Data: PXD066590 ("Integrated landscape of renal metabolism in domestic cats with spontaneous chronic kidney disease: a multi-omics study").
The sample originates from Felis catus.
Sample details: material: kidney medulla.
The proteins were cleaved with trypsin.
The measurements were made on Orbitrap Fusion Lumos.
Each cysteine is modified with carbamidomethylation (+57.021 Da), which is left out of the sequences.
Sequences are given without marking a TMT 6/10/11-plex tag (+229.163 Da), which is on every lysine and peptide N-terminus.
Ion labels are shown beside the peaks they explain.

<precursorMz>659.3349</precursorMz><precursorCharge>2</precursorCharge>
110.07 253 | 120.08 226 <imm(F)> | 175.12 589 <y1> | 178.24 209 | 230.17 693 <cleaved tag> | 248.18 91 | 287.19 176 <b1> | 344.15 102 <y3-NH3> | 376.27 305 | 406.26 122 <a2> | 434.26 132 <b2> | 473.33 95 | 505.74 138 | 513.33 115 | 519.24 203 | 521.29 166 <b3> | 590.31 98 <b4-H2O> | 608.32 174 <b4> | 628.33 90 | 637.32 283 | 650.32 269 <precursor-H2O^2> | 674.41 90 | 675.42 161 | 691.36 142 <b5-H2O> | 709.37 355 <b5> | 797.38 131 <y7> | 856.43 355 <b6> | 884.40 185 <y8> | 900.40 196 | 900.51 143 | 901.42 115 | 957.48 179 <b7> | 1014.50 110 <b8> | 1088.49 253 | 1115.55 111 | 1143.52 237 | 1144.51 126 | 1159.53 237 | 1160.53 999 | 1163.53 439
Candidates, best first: {"GFSSTFTGER": "99%"}
Mods: only the fixed ones | Elemental formula: C55[13C]4H89N14[15N]O19 | Error: -0.9 ppm | Bond coverage: 9 of 9 | Source protein: Cobalamin adenosyltransferase-like domain-containing protein (MMAB, A0ABI8AGD9) | Location: 60-69 | Taxon: Felis catus